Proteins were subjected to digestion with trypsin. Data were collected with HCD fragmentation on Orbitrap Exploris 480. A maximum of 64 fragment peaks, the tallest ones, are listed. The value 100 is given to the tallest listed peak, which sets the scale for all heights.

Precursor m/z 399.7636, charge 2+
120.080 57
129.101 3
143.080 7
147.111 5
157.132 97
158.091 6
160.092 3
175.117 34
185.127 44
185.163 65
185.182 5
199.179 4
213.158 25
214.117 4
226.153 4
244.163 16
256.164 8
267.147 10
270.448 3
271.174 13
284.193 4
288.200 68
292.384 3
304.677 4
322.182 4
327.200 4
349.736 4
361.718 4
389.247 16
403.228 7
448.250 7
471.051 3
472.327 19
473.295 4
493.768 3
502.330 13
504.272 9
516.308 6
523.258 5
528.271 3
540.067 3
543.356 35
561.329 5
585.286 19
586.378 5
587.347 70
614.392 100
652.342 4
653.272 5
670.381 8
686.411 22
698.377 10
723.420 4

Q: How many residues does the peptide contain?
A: Peptide length = 8 residues.

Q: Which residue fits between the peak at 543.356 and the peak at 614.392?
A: Subtraction gives 71.036, which matches the residue mass of alanine (A) (71.037).

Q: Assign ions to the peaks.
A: {"y(1) +R": 175.12, "y(2) +L": 288.20, "y(5) +AAL": 543.36, "y(6) +A": 614.39, "b(2) +AL": 185.13, "b(3) +A": 256.16, "b(4) +A": 327.20, "y(1)-NH3": 158.09, "y(2)-NH3": 271.17, "a(2)": 157.13, "internal AA": 143.08, "internal AAA": 214.12}

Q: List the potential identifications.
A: ALAAALLR
Assignment confidence: 90%
Alternatives: none